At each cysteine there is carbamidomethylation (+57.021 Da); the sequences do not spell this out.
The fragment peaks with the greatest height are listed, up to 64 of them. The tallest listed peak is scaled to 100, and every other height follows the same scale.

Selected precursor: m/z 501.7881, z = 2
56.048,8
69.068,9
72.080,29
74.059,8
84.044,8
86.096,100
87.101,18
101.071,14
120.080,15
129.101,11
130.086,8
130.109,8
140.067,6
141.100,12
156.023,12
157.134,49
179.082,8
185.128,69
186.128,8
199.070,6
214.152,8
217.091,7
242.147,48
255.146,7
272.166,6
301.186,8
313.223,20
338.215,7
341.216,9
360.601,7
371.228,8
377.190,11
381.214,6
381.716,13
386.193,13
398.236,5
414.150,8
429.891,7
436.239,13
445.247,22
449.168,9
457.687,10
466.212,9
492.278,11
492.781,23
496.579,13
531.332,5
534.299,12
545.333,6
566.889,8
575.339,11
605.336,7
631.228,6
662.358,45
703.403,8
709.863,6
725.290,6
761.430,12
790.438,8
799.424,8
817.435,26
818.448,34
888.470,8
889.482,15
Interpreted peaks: {"Imm-V": 72.080, "Imm-L/I": 86.096, "Imm-L/I iso1": 87.101, "a2": 157.134, "b2": 185.128, "a3": 214.152, "b3": 242.147, "y2-NH3": 255.146, "y2": 272.166, "a4": 313.223, "b4": 341.216, "y7^2+": 381.214, "b5": 398.236, "y9^2+": 445.247, "p-H2O^2+": 492.781, "y4": 534.299, "y5": 605.336, "y6": 662.358, "y7": 761.430, "y8": 818.448, "y9": 889.482}
Top hit: IAGVGAYVPR [secure, 99%]
Elemental formula: C46H75N13O12; Monoisotopic mass: 1001.5658 Da; Precursor error: -4.2 ppm; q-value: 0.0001; Species: Haloferax mediterranei; Observed mass: 1001.562 Da

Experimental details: This sample is of Haloferax mediterranei ATCC 33500 origin. The sample: strain: R-4 (ATCC 33500); material: membrane fraction (detergent micelles); genotype: wild type; treatment: anaerobic with 50 mM nitrate (denitrifying); time: 6 days anaerobic incubation; medium: 20% salt water with 0.5% yeast extract; extract: Triton X-100 solubilised membrane proteins; method: reversed-phase peptide LC, positive ESI QTOF, Auto MS/MS. enzyme=trypsin. The fragmentation method was CID.